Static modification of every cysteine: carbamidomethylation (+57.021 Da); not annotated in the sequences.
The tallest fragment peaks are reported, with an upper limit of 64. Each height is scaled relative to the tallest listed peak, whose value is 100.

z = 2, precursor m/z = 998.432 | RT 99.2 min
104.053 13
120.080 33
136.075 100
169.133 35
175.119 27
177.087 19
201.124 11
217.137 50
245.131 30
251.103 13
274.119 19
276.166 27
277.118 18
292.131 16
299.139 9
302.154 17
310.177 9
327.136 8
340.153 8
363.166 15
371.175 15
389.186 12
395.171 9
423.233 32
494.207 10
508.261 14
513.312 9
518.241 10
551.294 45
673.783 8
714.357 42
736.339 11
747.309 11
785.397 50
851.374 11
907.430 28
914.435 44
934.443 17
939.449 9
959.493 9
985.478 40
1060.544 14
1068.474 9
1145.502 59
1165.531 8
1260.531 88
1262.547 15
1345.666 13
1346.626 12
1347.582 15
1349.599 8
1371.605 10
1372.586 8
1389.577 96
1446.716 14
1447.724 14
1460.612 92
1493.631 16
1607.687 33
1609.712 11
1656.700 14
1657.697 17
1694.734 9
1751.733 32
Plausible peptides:
* LMGSFAEDCAEAYQFTR - 99%
Matched intensity: 69%; Cleavages seen: 15 of 16
Fragment matches: 104.05 -> immonium M, 120.08 -> immonium F, 136.08 -> immonium Y, 175.12 -> y(1), 217.14 -> a(2), 245.13 -> b(2), 276.17 -> y(2), 292.13 -> internal-YQ, 302.15 -> b(3), 363.17 -> internal-AYQ, 371.18 -> b(4)-18, 389.19 -> b(4), 423.23 -> y(3), 518.24 -> b(5)-18, 551.29 -> y(4), 714.36 -> y(5), 736.34 -> b(7), 785.40 -> y(6), 851.37 -> b(8), 914.44 -> y(7), 985.48 -> y(8), 1145.50 -> y(9), 1260.53 -> y(10), 1389.58 -> y(11), 1460.61 -> y(12), 1607.69 -> y(13), 1694.73 -> y(14), 1751.73 -> y(15)

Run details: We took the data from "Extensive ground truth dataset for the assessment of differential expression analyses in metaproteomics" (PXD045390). Digestion protease: trypsin. MS/MS on Orbitrap Exploris 480, fragmentation by HCD.